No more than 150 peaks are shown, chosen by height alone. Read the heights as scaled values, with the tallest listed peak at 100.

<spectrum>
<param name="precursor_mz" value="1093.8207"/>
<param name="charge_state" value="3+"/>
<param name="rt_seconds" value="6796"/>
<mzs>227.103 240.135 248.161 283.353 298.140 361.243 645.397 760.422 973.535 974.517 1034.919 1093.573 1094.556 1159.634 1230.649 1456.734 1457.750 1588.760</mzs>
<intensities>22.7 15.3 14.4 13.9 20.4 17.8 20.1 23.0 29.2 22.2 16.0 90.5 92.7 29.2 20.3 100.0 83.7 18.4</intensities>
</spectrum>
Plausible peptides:
* SAGDGTDWEKEDQC(cam)LMPEAWNVDQGVITK (0.90)
Modified residues: carbamidomethylation on C14; Mass error: -2.8 ppm; Cleavages seen: 7 of 28; Protein: Striatin (STRN, O43815); Neutral mass: 3278.440 Da; Order not shown by the fragments: S1-M16, P17-E18, A19-W20, N21-V22, Q24-V26, T28-K29
Ion assignments: 227.103 (internal PE) | 248.161 (y2) | 298.140 (internal PEA) | 361.243 (y3) | 645.397 (y6) | 760.422 (y7) | 973.535 (y9) | 1230.649 (y11) | 1456.734 (y13) | 1457.750 (y13 isotope)

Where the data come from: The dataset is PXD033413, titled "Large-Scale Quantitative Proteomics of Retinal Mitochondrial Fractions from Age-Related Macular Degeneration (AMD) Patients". The specimen is from Homo sapiens. Digestion enzyme: trypsin. Measurements were performed with Orbitrap Fusion Lumos as the instrument.